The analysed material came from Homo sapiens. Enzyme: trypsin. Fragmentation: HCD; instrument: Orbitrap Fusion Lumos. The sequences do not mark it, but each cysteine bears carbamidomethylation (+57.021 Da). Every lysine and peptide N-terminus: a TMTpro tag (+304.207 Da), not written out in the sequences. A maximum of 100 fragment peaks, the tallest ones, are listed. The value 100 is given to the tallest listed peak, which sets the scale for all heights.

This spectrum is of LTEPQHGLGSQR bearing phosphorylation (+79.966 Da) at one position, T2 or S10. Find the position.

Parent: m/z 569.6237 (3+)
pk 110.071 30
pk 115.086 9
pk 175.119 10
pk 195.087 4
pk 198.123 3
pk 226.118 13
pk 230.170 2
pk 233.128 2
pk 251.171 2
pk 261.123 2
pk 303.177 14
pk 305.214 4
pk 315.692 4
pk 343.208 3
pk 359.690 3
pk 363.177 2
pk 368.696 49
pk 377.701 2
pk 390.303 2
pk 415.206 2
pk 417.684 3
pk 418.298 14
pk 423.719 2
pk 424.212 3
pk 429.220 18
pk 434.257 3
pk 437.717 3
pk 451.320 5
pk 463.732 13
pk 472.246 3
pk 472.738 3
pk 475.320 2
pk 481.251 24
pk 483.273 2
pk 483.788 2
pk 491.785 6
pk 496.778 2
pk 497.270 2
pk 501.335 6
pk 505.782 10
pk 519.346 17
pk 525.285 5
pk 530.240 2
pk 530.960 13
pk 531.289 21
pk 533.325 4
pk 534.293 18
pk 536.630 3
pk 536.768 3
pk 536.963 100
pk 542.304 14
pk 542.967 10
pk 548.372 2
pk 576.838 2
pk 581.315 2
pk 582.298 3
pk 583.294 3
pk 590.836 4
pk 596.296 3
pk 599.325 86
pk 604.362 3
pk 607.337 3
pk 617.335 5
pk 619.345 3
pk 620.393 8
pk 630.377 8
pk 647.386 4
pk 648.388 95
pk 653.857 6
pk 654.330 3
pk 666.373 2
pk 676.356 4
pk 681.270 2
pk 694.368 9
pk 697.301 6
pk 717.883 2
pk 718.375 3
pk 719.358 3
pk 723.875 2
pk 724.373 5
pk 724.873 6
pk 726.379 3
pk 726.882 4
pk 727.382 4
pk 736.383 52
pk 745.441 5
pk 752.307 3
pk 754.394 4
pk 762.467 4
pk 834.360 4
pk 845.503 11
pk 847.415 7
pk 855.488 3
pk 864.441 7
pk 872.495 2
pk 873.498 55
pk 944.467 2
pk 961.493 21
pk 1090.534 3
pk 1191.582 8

S10 fits b7²⁺ at 534.293, b3 at 648.388 and b5 at 873.498; the alternative, T2, fails to. It sits on S10: LTEPQHGLGS[+79.9663]QR.

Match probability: 99%
Labelled peaks: 175.119: y1; 303.177: y2; 697.301: y6; 834.360: y7; 417.684: y7²⁺; 530.240: y9²⁺; 418.298: b1; 519.346: b2; 648.388: b3; 745.441: b4; 873.498: b5; 505.782: b6²⁺; 534.293: b7²⁺; 590.836: b8²⁺; 619.345: b9²⁺; 429.220: y4-H3PO4; 542.304: y5-H3PO4; 599.325: y6-H3PO4; 736.383: y7-H3PO4; 368.696: y7-H3PO4²⁺; 864.441: y8-H3PO4; 961.493: y9-H3PO4; 481.251: y9-H3PO4²⁺; 1090.534: y10-H3PO4; 1191.582: y11-H3PO4; 596.296: y11-H3PO4²⁺; 501.335: b2-H2O; 630.377: b3-H2O; 855.488: b5-H2O; 496.778: b6-H2O²⁺; 497.270: b6-NH3²⁺; 525.285: b7-H2O²⁺; 653.857: b10-H3PO4²⁺; 717.883: b11-H3PO4²⁺; 390.303: a1; 620.393: a3; 845.503: a5; 536.963: prec-H3PO4³⁺; 195.087: internal-HG; 198.123: internal-PQ-CO; 226.118: internal-PQ; 363.177: internal-PQH; 110.071: H immonium; 305.214: intact tag